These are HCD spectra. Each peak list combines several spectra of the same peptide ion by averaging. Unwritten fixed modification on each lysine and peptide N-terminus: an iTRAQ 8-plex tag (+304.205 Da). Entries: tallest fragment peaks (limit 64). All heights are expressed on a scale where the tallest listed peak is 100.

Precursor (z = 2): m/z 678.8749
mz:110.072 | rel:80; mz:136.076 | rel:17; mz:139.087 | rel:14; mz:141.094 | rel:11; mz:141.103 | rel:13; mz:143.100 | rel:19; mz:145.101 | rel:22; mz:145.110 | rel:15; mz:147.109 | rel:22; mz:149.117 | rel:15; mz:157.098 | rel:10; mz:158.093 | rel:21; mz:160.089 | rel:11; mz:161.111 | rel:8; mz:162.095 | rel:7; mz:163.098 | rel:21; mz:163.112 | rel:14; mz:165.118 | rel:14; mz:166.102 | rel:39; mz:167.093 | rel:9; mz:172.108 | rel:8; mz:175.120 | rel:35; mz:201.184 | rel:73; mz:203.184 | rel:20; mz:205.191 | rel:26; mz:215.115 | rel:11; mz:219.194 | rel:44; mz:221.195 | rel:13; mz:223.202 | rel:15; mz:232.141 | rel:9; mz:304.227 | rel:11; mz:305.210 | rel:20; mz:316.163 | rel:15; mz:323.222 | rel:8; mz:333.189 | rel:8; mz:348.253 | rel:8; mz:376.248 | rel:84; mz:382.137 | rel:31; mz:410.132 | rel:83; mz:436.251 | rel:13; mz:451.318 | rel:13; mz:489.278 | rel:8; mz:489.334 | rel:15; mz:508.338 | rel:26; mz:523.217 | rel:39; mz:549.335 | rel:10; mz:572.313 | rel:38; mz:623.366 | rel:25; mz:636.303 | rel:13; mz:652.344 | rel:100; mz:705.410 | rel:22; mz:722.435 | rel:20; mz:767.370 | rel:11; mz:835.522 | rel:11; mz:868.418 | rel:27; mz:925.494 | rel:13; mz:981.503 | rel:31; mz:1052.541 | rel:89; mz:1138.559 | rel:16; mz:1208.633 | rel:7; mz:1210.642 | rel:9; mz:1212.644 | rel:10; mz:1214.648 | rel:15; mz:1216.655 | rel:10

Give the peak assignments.
136.076: immonium Y, 158.093: y1-NH3+, 175.120: y1+, 215.115: y2-NH3+, 232.141: y2+, 305.210: cleaved tag, 316.163: y3-NH3+, 333.189: y3+, 348.253: a1+, 376.248: b1+, 489.278: y5+, 489.334: b2+, 652.344: y6+, 705.410: b4+, 767.370: y7+, 868.418: y8+, 925.494: b6+, 981.503: y9+

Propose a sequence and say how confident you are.
AITDYGVTGR
Conf.: high, 99%
Next best: none close

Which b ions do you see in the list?
b1, b2, b4 and b6.